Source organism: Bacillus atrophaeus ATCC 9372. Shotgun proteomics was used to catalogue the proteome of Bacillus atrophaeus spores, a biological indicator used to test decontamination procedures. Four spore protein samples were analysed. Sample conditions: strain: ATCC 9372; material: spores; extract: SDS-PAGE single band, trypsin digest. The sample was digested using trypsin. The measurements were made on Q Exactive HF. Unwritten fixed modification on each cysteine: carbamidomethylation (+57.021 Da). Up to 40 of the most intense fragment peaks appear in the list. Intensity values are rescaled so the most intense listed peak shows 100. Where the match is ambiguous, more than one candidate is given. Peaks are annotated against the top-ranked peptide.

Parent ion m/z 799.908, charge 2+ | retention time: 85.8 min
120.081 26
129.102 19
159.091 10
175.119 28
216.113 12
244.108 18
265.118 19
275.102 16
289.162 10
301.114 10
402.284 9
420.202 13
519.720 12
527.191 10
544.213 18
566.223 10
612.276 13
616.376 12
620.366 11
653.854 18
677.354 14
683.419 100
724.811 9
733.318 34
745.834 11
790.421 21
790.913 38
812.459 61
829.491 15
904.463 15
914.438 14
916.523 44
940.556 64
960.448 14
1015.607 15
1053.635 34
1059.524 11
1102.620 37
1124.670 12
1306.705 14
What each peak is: {"402.284": "y(3) +RVK", "616.376": "y(5) +VD", "829.491": "y(7) +NV", "916.523": "y(8) +S", "1015.607": "y(9) +V", "1102.620": "y(10) +S", "1306.705": "y(12) +GF", "653.854": "y(12) 2+", "129.102": "y(1)-H2O", "812.459": "y(7)-NH3", "275.102": "b(2)-H2O", "566.223": "b(5)-H2O", "265.118": "a(2)", "790.913": "parent-H2O 2+", "120.081": "immonium F"}
Peptide candidates:
#1 EYGFSVSNVVDRVK | 90%
Modifications: none; Elemental formula: C71H111N19O23; Monoisotopic mass: 1597.8100 Da; Intensity explained: 41%; Backbone bonds with an ion: 7 of 13; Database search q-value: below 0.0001; Protein match: Transketolase (BATR1942_06975, A0ABM5LWU4); Residues: 649-662; Organism: Bacillus atrophaeus; Measured neutral mass: 1597.801 Da; Stretches of unproven order: E1-Y2, G3-F4, N8-V9, V10-D11, R12-K14
Likely also present: GWDNALKEPLAINR/2 at m/z 798.93, with y(1) 175.119, b(2) 244.108, y(2) 289.162, b(5) 544.213, y(6) 683.419, b(8) 914.438, y(8) 940.556, y(9) 1053.635